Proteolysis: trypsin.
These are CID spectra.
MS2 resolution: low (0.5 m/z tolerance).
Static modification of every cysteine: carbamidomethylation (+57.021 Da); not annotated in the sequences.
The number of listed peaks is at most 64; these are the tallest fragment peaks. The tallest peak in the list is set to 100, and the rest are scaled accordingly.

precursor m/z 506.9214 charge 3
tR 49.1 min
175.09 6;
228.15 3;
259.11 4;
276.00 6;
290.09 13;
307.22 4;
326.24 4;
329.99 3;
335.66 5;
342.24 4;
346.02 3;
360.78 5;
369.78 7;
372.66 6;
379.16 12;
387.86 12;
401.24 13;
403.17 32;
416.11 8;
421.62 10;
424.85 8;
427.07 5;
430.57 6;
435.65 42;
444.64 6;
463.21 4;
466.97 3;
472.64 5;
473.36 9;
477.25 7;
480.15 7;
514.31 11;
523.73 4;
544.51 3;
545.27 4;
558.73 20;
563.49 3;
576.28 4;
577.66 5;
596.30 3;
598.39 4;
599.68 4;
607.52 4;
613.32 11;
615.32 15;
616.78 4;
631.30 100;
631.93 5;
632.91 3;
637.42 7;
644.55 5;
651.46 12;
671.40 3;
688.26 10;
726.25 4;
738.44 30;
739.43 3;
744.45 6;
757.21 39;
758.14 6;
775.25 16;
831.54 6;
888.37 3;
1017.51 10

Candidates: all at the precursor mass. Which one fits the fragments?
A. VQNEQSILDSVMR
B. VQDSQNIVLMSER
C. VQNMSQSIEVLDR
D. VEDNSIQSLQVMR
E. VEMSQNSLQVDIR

C. The number of matched b and y ions is 6 for A, 5 for B, 17 for C, 2 for D and 6 for E.

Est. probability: 99%
Fragment assignments:
631.30,y5
435.65,b8-H2O++
403.17,y3
558.73,b10++
775.25,b7
615.32,b11++
290.09,y2
379.16,b7-H2O++
613.32,y5-H2O
688.26,b6
1017.51,b9
444.64,b8++
175.09,y1
372.66,y6++
831.54,y7
744.45,y6
523.73,y9++
342.24,b3
888.37,b8
228.15,b2